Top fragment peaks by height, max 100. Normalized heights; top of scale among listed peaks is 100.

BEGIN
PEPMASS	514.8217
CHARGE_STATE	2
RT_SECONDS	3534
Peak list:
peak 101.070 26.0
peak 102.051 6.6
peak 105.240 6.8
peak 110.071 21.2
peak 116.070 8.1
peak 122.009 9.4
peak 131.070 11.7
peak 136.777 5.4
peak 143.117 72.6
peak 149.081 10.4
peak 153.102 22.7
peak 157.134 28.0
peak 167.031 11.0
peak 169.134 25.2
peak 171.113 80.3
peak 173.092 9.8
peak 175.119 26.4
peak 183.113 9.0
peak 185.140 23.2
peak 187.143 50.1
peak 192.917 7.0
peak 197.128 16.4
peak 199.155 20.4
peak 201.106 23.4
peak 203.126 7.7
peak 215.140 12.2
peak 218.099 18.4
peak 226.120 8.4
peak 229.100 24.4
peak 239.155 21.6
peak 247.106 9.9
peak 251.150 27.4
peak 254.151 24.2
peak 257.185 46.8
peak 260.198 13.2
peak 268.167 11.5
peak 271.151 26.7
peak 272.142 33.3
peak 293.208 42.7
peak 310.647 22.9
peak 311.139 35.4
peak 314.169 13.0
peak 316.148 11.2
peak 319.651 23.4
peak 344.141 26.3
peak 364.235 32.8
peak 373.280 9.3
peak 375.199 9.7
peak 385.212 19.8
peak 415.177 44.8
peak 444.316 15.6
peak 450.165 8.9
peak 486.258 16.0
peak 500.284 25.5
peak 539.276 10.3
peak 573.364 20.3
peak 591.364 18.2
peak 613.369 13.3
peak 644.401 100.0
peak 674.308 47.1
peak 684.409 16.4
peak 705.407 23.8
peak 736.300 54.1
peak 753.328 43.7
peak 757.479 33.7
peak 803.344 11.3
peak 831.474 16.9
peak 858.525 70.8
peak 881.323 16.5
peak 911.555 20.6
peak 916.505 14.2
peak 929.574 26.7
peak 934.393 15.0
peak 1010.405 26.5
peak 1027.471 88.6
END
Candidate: VATLAEALLK, probability 99%
Modifications: none
Molecular formula: C47H85N11O14
Calculated mass: 1027.6277 Da
Intensity explained: 28%
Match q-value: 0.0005
Observed mass: 1027.629 Da
Order taken from the database: L9-K10
Interpreted peaks: 143.117 = a2, 153.102 = b2-H2O, 171.113 = b2, 254.151 = b3-H2O, 260.198 = y2, 314.169 = internal LAE, 373.280 = y3, 444.316 = y4, 573.364 = y5, 644.401 = y6, 757.479 = y7, 858.525 = y8, 911.555 = y9-H2O, 929.574 = y9

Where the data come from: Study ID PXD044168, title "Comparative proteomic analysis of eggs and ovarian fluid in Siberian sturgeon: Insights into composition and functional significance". Origin (species): Acipenser baerii. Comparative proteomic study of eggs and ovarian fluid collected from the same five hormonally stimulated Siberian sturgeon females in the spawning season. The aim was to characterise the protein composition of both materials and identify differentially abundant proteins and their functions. Digestion of the proteins employed trypsin. Measurements were performed with Orbitrap Exploris 480 as the instrument.